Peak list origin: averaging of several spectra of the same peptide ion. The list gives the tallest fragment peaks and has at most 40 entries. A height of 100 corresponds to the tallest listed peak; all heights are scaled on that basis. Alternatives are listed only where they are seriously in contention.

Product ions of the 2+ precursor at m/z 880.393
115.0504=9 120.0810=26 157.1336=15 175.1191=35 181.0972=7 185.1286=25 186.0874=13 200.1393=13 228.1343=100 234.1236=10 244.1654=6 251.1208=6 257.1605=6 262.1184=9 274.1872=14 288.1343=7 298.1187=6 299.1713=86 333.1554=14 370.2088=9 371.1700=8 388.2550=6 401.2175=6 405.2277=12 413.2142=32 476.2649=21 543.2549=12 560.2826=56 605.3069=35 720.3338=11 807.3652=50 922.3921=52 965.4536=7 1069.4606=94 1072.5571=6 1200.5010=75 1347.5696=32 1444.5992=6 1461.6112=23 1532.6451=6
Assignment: [Carbamyl]-ALANFMFDSDEAMVR
Certainty: 0.99
Modifications: carbamylation on the N-terminus; Molecular formula: C75H114N20O25S2; Theoretical neutral mass: 1758.7705 Da; Intensity explained: 92%; Cleavages seen: 14 of 14; Source protein: Chaperone protein ClpB (clpB, P63284)
What each peak is: 175.1191 is y1, 274.1872 is y2, 405.2277 is y3, 476.2649 is y4, 605.3069 is y5, 720.3338 is y6, 807.3652 is y7, 922.3921 is y8, 1069.4606 is y9, 1200.5010 is y10, 1347.5696 is y11, 1461.6112 is y12, 1532.6451 is y13, 115.0504 is b1, 228.1343 is b2, 299.1713 is b3, 413.2142 is b4, 560.2826 is b5, 257.1605 is y2-NH3, 543.2549 is b5-NH3, 200.1393 is a2, 157.1336 is int. LA-CO, 185.1286 is int. LA, 186.0874 is int. AN, 234.1236 is int. NF-CO, 262.1184 is int. NF, 333.1554 is int. ANF, 120.0810 is imm. F

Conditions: The sample originates from Escherichia coli. MS2 fragmentation method: HCD.